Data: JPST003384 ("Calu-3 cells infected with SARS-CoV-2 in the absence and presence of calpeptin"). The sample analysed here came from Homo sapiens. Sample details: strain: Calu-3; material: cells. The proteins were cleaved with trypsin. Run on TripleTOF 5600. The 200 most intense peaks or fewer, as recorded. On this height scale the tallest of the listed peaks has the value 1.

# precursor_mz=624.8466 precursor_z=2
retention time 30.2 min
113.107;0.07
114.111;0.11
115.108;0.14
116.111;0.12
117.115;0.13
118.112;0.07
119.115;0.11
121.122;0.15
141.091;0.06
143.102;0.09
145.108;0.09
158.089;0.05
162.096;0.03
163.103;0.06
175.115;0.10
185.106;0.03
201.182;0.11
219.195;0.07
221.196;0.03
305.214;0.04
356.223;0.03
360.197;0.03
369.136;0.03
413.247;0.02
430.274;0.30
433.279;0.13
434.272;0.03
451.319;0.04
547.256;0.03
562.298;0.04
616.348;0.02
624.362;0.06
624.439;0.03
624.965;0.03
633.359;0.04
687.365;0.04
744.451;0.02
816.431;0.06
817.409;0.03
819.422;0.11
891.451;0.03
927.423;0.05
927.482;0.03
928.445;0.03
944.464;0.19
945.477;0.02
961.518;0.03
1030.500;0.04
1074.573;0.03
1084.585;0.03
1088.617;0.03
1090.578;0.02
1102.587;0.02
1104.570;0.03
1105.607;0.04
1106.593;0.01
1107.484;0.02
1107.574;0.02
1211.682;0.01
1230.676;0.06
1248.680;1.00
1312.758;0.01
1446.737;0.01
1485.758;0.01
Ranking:
* (+304.21)-QEAADAALR: very high
Modified residues: an iTRAQ 8-plex tag on the N-terminus
Formula: C45[13C]7H89N16[15N]O18
Calculated mass: 1247.6777 Da
Intensity explained: 42%
Backbone bonds with an ion: 5 of 8
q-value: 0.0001
Species: Homo sapiens
Observed mass: 1247.679 Da
Peaks accounted for:
m/z 430.274: y4
m/z 616.348: y6
m/z 816.431: y8
m/z 433.279: b1
m/z 633.359: b3
m/z 819.422: b5
m/z 961.518: b7
m/z 1074.573: b8
m/z 413.247: y4-NH3
m/z 687.365: b4-NH3
m/z 944.464: b7-NH3
m/z 305.214: tag ion
m/z 113.107: reporter
m/z 114.111: reporter
m/z 115.108: reporter
m/z 116.111: reporter
m/z 117.115: reporter
m/z 118.112: reporter
m/z 119.115: reporter
m/z 121.122: reporter